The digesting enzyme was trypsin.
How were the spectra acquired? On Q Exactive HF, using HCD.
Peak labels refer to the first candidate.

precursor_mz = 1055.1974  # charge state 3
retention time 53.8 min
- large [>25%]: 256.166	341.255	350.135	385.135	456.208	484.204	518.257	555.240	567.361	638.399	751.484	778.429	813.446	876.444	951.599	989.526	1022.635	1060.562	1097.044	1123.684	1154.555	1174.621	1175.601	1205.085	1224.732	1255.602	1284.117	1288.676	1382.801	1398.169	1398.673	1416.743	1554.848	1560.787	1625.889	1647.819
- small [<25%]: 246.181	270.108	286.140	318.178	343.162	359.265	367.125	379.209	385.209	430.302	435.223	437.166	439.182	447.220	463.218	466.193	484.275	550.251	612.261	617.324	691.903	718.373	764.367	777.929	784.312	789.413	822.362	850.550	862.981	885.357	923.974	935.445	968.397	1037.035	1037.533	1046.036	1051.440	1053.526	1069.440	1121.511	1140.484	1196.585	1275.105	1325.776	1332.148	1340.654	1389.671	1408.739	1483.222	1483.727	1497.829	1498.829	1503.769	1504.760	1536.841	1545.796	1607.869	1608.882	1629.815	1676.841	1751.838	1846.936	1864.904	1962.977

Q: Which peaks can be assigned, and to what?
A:
379.209	y3 +GFR
764.367	y7
1174.621	y11
1545.796	y15
1676.841	y16 +M
1846.936	y18 +AV
923.974	y18^2
1053.526	y20^2 +C[+57.0215]V
1097.044	y21^2 +S
1154.555	y22^2 +N[+0.9840]
1205.085	y23^2 +T
1255.602	y24^2 +T
1284.117	y25^2 +G
1340.654	y26^2 +L
1398.169	y27^2 +D
1483.222	y29^2 +GI
256.166	b3 +VVG
484.275	b5 +ID
1275.105	y25-H2O^2
1332.148	y26-NH3^2
286.140	int. GID
385.209	int. VGID
1398.673	y27^2+i
1483.727	y29^2+i

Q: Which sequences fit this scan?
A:
1. VVGIDLGTTN[+0.9840]SC[+57.0215]VAVMEGGKPTVIANAEGFR: 99%

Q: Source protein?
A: Chaperone protein DnaK2 (dnaK2, P22358), residues 4 to 34.